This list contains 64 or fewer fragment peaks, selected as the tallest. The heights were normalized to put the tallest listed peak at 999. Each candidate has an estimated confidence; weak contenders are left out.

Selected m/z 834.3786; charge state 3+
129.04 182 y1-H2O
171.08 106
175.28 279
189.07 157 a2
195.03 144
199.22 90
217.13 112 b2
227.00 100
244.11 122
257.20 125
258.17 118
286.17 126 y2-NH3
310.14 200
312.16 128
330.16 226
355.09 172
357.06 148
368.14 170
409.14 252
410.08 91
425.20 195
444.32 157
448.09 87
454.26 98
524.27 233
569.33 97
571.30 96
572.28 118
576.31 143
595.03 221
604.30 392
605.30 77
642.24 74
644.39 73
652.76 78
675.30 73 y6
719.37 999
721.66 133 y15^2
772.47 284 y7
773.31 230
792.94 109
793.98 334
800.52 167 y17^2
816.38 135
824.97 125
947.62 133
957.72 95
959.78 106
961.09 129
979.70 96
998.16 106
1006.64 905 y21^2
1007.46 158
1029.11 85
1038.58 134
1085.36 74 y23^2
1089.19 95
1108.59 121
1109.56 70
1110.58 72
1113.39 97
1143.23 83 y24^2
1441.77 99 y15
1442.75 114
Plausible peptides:
1) SEDGTPAEDGTPAATGGSQPPSMGRK (0.90)
PTMs: none
Chemical formula: C100H161N31O42S
Theoretical neutral mass: 2500.1136 Da
Error: +0.1 ppm
Matched intensity: 23%
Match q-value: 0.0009
Stretches of unproven order: S1-E2, G4-T5, P6-D9, G10-T11, P12-Q19, P21-K26

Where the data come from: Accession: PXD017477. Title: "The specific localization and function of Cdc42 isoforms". The sample was prepared from Homo sapiens. Recorded for this sample: strain: HEK; material: cell lysate; extract: GFP-Trap immunoprecipitation, on-bead trypsin/LysC digest; time: 2 days after transfection. The peptides result from digestion with trypsin. Measured on Orbitrap Fusion (HCD). Expect fragment mass errors of up to 0.5 m/z.